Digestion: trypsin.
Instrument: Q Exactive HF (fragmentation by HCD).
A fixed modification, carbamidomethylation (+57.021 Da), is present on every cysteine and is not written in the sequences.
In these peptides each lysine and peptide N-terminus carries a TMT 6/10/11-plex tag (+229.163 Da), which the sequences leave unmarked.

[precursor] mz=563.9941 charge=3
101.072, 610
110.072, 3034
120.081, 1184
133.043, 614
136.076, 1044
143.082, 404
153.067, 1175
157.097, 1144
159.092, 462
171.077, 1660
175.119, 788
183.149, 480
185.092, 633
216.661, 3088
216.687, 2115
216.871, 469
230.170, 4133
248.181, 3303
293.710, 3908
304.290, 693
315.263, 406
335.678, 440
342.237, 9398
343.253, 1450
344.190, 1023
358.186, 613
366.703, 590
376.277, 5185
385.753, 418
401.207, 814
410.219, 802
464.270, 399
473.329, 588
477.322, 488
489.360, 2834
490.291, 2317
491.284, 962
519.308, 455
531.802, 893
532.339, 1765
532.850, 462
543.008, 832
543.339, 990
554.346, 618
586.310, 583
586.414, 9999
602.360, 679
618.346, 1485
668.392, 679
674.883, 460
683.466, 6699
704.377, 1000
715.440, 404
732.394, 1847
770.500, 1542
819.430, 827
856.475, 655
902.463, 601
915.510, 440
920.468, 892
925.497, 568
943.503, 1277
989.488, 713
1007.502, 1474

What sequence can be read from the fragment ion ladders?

With a charge of 3+, the precursor at m/z 563.9941 amounts to 1688.960 Da as a neutral molecule.

Here is the y series, read from the C-terminus and starting from water plus a proton (19.018):
y1 376.277: +357.259 = K(+229.16)
y2 489.360: +113.083 = L/I
y3 586.414: +97.054 = P
y4 683.466: +97.052 = P
y5 770.500: +87.034 = S
Subtract the last y ion from the whole peptide (MH+): 919.47 = an unassigned stretch

The b series is read from the N-terminus and starts from a proton (1.007):
b1 343.253: +342.246 = L/I with the terminal +229.16
b2 490.291: +147.038 = M(+15.99)
b3 618.346: +128.055 = Q
b4 732.394: +114.048 = N
b5 819.430: +87.036 = S
b6 920.468: +101.038 = T
b7 1007.502: +87.034 = S

Spectrum assigned to LM[Oxidation]QNSTSPPLK (calc. 1688.954 Da). The steps do not tell L from I, so the letters chosen there are not shown by the ladders.

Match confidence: very high, 99%
What each peak is:
* 376.28 = y1+ +K
* 489.36 = y2+ +L
* 586.41 = y3+ +P
* 293.71 = y3++
* 683.47 = y4+ +P
* 342.24 = y4++
* 770.50 = y5+ +S
* 385.75 = y5++
* 343.25 = b1+ +L
* 490.29 = b2+ +M[Oxidation]
* 618.35 = b3+ +Q
* 732.39 = b4+ +N
* 819.43 = b5+ +S
* 920.47 = b6+ +T
* 1007.50 = b7+ +S
* 668.39 = b4-CH4SO+
* 856.48 = b6-CH4SO+
* 902.46 = b6-H2O+
* 943.50 = b7-CH4SO+
* 989.49 = b7-H2O+
* 315.26 = a1+
* 157.10 = internal-SP-CO
* 185.09 = internal-SP
* 101.07 = immonium Q
* 230.17 = cleaved tag